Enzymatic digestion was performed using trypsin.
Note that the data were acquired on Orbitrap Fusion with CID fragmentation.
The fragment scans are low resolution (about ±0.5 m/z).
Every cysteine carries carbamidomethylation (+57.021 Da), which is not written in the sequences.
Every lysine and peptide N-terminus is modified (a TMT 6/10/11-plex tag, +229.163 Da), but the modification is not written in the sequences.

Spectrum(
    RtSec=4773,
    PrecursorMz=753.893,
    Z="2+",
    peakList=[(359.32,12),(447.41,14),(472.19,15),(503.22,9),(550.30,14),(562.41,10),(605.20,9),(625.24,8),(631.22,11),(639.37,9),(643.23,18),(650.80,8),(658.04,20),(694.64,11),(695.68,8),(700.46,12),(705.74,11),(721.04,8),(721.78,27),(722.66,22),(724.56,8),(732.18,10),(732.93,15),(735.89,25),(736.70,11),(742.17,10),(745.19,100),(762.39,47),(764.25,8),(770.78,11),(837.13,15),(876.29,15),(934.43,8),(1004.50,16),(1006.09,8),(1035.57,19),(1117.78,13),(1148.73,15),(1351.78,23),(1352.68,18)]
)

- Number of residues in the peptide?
  Peptide length = 11 residues.

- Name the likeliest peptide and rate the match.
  {"ELTGDMQLSQR": "confident, 99%"}

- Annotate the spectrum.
  b1 359.32, b2 472.19, y4 503.22, y5 631.22, prec-H2O++ 745.19, y6 762.39, b6 876.29, y8 934.43, b7 1004.50, y9 1035.57, b8 1117.78, y10 1148.73

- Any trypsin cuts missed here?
  Zero missed sites.

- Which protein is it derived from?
  DExH-box ATP-dependent RNA helicase DExH14 (PAPYR_865, A0ABQ8UVX9), residues 577 to 587.